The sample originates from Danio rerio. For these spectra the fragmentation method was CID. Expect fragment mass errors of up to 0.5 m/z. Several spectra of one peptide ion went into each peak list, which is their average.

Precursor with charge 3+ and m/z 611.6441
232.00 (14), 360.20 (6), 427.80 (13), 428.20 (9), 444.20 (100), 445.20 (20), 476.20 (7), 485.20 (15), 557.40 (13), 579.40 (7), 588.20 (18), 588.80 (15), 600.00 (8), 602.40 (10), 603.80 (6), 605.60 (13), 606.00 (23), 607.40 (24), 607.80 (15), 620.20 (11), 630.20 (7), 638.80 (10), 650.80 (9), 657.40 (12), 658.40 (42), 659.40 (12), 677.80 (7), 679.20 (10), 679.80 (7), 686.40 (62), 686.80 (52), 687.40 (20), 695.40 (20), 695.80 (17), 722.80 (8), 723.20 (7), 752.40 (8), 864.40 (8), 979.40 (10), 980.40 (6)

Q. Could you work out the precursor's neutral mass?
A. Result 1831.910 Da; calc: (m/z − 1.00728) × 3.

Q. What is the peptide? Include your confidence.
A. GIFASGSPFDPVTLPDGR
Confidence in the match: 0.99

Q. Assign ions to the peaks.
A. 232.00 = y2 | 427.80 = y8++ | 444.20 = y4 | 445.20 = y4 isotope | 476.20 = b5 | 485.20 = y9++ | 557.40 = y5 | 579.40 = b12-H2O++ | 588.20 = b12++ | 602.40 = b7-H2O | 606.00 = parent-H2O+++ | 607.40 = y11++ | 620.20 = b7 | 638.80 = b13++ | 650.80 = y12++ | 658.40 = y6 | 659.40 = y6 isotope | 679.20 = y13++ | 686.40 = b14-H2O++ | 695.40 = b14++ | 722.80 = y14++ | 864.40 = b9 | 979.40 = b10 | 980.40 = b10 isotope

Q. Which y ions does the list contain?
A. y2, y4, y5, y6, y8, y9, y11, y12, y13 and y14.

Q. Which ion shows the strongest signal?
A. At m/z 444.20: y4, corresponding to the last 4 residues (PDGR), charge 1+.

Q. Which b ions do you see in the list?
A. b5, b7, b9, b10, b12, b13 and b14.